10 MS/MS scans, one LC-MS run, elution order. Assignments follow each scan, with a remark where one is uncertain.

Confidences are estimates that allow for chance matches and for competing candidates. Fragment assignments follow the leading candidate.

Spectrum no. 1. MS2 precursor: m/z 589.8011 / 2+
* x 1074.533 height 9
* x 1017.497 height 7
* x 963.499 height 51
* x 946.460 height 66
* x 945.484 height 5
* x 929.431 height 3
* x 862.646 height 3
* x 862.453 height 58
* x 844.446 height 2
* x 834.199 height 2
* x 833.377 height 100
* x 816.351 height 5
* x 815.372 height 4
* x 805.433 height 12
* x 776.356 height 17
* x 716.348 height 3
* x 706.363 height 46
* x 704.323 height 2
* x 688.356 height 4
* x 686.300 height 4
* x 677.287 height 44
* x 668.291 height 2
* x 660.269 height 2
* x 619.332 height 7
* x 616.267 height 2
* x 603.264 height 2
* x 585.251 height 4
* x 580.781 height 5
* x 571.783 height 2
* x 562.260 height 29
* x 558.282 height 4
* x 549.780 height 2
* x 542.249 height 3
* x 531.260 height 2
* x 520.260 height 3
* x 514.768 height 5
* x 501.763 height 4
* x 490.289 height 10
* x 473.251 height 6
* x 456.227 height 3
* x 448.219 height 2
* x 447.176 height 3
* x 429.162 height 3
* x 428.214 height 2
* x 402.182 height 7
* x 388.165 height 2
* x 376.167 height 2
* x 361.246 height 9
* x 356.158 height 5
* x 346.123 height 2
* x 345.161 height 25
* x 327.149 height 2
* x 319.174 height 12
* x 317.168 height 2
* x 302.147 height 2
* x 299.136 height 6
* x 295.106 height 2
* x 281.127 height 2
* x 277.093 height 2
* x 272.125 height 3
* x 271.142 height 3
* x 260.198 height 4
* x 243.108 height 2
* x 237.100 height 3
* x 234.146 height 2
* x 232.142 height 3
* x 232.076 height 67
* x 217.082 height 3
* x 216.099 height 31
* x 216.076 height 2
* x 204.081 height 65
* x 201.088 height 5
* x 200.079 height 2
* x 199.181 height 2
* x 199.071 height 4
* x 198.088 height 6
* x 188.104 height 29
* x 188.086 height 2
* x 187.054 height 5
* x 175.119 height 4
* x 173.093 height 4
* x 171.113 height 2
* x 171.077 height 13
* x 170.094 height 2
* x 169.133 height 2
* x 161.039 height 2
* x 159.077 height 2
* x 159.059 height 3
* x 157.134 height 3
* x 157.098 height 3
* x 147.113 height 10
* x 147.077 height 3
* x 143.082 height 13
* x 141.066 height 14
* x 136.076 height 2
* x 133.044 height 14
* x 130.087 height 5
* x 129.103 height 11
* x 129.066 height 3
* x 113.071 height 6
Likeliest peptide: no peptide assigned

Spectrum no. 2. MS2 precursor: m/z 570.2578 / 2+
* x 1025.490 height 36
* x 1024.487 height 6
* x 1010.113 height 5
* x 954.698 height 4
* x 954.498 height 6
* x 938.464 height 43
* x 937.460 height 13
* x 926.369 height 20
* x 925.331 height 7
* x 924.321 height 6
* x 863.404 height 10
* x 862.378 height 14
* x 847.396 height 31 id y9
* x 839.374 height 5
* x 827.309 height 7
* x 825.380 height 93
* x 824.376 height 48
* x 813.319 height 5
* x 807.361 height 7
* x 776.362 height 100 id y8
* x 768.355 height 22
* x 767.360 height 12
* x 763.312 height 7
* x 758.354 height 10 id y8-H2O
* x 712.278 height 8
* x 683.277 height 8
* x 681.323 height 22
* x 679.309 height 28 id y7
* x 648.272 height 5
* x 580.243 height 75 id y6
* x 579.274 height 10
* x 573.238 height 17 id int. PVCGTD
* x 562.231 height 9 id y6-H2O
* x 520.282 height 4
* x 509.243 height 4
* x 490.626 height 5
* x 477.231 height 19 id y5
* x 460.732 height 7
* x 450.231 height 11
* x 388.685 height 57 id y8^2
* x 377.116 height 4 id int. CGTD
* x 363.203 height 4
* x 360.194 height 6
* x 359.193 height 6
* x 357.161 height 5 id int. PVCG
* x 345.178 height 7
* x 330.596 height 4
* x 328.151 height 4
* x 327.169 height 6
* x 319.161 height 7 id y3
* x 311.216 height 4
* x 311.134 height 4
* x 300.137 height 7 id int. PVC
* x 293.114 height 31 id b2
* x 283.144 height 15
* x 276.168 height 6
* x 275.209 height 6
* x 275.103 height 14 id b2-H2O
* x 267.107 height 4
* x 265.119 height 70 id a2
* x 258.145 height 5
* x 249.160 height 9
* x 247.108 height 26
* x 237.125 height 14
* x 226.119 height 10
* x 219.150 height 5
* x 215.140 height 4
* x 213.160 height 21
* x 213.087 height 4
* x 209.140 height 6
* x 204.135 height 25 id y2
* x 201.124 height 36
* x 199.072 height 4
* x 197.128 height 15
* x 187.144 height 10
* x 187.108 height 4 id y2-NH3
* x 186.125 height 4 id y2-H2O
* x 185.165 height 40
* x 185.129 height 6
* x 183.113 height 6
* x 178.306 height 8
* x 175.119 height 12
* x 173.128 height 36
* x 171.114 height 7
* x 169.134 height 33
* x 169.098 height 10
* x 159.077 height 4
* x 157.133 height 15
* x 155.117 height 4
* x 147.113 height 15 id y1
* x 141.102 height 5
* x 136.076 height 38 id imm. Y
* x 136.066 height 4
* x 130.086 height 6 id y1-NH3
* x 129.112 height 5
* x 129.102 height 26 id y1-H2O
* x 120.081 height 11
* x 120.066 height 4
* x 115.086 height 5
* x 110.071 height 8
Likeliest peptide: EYAPVCGTDGK 99%
Theoretical neutral mass: 1138.4965 Da; Mass error: +4.0 ppm; Backbone bonds with an ion: 8 of 10; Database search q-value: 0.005

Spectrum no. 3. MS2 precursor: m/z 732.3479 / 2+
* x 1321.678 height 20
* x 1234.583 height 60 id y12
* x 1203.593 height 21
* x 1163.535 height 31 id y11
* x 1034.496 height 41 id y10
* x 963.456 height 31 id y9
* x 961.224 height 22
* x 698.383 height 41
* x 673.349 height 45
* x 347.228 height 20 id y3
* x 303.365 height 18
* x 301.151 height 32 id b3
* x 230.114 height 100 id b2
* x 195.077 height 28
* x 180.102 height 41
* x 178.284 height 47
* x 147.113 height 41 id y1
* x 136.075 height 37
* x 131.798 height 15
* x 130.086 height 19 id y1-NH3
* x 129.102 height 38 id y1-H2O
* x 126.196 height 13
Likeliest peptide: TQAEAAEATEDSLK 90%
Theoretical neutral mass: 1462.6787 Da; Mass error: +1.7 ppm; Backbone bonds with an ion: 6 of 13; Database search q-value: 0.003

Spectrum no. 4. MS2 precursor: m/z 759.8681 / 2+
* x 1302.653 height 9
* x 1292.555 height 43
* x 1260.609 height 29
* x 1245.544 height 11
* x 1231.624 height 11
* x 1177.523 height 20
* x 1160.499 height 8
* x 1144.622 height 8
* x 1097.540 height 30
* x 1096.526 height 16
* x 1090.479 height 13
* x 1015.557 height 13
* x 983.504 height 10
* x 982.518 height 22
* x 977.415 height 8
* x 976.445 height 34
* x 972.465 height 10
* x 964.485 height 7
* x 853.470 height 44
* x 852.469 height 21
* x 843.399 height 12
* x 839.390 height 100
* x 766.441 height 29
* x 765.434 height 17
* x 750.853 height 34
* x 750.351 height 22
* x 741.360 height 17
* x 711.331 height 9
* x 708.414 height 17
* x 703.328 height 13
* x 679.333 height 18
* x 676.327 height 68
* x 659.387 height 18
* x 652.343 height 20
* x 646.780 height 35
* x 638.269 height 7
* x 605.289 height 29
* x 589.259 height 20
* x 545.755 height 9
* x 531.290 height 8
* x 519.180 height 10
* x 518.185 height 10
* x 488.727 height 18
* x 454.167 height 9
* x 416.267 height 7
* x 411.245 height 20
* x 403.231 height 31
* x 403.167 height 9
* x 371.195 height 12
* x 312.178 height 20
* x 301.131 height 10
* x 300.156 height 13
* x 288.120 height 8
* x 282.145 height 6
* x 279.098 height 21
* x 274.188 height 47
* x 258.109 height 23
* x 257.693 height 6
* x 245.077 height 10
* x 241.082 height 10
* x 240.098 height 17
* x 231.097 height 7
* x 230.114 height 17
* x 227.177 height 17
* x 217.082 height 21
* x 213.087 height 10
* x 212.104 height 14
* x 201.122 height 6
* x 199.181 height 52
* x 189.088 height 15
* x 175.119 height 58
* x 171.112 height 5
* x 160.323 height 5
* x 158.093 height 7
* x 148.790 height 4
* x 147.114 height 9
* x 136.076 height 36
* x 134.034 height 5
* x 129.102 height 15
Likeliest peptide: not identified

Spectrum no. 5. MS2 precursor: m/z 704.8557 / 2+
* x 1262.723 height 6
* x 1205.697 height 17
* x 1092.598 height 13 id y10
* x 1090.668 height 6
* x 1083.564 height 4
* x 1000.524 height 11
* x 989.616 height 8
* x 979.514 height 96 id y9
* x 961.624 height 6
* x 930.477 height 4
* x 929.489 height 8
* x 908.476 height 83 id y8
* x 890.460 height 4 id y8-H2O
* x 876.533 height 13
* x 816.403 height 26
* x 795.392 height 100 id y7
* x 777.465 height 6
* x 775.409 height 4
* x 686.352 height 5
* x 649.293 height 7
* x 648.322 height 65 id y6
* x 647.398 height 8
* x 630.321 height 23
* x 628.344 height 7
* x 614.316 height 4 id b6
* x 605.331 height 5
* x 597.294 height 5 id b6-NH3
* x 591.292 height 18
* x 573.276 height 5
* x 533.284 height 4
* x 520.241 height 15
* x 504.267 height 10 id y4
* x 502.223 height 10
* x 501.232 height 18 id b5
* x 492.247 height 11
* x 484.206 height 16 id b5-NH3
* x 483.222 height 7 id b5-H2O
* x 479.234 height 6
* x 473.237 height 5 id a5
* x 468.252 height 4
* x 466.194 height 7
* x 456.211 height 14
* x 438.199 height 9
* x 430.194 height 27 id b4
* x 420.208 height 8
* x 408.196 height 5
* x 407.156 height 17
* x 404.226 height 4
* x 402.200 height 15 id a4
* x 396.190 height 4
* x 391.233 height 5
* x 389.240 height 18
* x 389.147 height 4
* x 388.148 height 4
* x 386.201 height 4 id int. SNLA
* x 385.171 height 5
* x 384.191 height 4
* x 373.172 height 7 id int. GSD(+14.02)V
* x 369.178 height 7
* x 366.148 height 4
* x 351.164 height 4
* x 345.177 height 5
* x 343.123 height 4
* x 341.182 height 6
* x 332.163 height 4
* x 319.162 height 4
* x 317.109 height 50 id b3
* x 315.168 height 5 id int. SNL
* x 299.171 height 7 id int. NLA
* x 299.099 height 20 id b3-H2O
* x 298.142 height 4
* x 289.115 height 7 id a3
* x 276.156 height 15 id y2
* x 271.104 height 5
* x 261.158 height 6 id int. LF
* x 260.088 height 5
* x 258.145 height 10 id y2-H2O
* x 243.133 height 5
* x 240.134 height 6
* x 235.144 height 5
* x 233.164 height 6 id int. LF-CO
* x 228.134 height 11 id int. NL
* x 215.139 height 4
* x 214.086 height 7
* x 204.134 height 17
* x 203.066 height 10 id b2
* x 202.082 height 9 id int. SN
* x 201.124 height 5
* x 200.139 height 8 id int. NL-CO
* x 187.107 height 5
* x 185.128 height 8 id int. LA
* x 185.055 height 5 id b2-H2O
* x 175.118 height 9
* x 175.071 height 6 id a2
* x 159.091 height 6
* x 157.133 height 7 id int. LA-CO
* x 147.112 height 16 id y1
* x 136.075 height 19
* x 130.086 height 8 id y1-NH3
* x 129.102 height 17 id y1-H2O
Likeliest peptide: DSNLALFGSD(+14.02)VEK 50%

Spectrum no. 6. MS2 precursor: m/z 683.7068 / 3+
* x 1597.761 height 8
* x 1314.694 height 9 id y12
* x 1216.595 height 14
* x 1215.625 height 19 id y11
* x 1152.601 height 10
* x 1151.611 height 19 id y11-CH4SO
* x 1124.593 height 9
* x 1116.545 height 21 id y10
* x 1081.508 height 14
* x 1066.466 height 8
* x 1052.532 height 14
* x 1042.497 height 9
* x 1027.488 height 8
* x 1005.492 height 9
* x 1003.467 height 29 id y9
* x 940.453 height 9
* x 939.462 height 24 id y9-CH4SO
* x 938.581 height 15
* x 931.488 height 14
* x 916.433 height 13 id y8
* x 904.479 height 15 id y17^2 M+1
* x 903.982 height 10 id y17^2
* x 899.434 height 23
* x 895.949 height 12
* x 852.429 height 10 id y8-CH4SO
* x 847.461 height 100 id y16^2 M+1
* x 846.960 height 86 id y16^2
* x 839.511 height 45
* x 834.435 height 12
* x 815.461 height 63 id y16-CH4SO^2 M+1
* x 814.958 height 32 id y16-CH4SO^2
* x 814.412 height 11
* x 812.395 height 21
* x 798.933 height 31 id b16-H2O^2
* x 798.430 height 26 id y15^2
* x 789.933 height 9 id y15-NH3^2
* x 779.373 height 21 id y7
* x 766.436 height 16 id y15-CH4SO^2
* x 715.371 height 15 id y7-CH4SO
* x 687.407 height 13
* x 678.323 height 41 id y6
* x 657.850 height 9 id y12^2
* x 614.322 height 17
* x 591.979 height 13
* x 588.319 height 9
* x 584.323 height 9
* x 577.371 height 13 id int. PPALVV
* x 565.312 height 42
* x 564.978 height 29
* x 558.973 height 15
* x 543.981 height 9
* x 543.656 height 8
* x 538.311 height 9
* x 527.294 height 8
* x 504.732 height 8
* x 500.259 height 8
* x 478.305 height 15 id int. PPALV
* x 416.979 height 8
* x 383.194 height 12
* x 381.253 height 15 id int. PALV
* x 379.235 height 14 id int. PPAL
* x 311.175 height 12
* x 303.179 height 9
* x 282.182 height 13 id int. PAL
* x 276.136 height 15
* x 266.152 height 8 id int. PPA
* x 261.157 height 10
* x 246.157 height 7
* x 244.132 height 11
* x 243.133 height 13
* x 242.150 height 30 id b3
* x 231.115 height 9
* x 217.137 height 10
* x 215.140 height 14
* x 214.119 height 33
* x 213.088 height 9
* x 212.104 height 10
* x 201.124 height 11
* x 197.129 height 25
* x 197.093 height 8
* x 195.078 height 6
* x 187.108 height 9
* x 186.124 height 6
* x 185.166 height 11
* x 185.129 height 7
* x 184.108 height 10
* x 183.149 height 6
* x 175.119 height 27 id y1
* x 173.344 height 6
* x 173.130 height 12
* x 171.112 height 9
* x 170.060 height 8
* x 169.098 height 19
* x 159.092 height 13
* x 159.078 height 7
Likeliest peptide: AAVNPPALVVLSHTPM(+15.99)SATR via the M+1 peak 95%
Theoretical neutral mass: 2047.0884 Da; Backbone bonds with an ion: 11 of 19; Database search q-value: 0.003

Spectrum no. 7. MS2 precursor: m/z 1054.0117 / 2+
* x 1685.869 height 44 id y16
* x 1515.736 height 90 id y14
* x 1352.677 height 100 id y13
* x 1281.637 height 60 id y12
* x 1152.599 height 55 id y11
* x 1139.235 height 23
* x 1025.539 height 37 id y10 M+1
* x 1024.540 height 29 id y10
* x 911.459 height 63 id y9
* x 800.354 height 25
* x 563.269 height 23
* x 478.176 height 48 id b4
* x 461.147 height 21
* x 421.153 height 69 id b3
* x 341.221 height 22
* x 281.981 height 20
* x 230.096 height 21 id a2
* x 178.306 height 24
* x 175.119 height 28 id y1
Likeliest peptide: C(+57.02)PYGLYAEQLSGTAFTATR via the M+1 peak 99%
Theoretical neutral mass: 2104.9888 Da; Backbone bonds with an ion: 9 of 18; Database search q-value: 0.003

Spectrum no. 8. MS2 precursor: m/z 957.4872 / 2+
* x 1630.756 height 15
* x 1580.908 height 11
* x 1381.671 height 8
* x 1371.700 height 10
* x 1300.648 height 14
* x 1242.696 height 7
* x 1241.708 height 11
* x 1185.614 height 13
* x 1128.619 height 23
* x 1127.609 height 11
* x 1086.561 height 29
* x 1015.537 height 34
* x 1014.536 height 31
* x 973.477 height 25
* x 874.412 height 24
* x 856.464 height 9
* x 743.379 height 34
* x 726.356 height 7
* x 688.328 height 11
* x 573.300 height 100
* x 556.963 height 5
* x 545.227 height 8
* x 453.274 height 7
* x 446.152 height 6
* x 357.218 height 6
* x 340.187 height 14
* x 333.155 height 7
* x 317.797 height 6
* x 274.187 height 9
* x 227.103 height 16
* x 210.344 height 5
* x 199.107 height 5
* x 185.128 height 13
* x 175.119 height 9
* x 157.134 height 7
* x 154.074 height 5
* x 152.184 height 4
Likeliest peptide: none found

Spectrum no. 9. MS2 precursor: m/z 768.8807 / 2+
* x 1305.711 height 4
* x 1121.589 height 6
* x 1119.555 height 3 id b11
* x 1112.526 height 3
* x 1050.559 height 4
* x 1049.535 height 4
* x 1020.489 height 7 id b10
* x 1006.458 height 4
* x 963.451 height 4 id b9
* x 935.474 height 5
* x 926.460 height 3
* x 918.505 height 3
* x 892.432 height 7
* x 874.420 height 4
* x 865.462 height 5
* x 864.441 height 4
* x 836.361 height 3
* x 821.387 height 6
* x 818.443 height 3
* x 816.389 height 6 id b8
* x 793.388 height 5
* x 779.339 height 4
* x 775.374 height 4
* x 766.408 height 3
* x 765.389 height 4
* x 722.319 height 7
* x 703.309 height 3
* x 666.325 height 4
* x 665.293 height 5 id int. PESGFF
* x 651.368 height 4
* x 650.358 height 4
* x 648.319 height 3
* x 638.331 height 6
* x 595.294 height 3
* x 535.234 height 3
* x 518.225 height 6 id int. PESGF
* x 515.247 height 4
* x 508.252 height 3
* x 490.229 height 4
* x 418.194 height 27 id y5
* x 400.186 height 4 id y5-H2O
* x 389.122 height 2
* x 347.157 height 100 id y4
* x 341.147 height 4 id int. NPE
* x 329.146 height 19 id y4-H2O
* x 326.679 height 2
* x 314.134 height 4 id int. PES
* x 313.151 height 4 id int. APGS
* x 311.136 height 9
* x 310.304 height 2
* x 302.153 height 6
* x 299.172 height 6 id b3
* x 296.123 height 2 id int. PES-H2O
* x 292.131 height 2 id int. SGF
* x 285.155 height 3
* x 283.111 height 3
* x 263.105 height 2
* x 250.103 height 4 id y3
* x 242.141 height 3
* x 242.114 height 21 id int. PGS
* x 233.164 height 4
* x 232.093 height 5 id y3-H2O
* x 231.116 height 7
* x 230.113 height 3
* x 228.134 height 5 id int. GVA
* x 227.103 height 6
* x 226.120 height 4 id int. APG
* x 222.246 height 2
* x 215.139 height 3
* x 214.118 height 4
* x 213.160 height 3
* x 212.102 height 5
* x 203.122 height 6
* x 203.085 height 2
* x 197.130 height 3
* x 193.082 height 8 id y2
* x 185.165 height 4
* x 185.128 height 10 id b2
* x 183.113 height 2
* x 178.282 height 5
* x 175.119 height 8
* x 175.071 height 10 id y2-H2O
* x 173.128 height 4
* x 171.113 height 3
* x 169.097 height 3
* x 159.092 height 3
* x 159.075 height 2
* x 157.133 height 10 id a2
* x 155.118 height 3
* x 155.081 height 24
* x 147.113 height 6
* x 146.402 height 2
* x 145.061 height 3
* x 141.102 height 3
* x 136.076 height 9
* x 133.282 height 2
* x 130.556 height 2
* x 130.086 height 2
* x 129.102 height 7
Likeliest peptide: AINPESGFFGVAPGSS 90%
Theoretical neutral mass: 1535.7256 Da; Mass error: +13.8 ppm; Backbone bonds with an ion: 9 of 15; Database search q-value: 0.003

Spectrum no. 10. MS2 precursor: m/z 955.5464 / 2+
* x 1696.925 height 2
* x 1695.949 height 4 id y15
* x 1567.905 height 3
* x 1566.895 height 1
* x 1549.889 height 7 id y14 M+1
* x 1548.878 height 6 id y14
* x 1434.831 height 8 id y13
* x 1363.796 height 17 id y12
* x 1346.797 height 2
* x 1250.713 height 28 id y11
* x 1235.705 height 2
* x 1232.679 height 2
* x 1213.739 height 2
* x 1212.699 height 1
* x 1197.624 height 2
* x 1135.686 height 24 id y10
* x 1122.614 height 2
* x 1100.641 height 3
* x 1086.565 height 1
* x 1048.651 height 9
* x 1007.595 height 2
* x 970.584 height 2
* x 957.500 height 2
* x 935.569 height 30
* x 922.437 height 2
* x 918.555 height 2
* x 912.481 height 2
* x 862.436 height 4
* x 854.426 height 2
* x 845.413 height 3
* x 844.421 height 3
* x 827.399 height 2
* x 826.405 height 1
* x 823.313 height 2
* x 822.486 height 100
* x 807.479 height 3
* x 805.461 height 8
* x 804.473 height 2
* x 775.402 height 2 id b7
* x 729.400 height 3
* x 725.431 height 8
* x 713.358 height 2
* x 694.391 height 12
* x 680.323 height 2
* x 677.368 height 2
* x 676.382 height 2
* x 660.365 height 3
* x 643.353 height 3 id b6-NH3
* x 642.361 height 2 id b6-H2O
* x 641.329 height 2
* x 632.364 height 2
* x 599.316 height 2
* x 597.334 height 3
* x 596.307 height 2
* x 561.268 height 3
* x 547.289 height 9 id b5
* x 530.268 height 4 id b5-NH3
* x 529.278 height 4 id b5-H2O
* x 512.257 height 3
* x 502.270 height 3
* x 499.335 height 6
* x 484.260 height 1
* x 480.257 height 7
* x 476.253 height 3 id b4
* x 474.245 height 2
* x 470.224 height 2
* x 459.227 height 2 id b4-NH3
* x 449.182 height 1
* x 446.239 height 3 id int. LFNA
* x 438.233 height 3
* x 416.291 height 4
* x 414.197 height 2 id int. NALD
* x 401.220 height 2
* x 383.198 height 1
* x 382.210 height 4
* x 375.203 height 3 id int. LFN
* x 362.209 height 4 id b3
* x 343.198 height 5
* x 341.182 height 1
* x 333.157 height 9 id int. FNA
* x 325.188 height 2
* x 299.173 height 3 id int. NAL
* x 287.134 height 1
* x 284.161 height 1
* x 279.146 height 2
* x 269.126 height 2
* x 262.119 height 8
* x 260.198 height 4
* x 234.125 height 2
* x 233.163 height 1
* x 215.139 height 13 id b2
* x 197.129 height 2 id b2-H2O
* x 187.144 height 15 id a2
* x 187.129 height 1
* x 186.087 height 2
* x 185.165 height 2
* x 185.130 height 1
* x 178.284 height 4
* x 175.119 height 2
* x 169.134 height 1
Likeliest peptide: TLFNALDAILPPER(+14.02)PTK 20% or TLFNALDAILPPE(+14.02)RPTK 15%
The doubt is over which residue is modified.

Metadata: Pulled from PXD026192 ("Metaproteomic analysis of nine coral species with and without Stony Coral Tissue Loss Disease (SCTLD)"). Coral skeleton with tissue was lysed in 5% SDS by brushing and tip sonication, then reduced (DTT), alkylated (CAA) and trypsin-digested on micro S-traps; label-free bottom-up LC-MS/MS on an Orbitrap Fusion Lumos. The sample: organism: Colpophyllia natans; material: coral nubbin (tissue with skeleton). Enzymatic digestion was performed using trypsin. Measured on Orbitrap Fusion Lumos.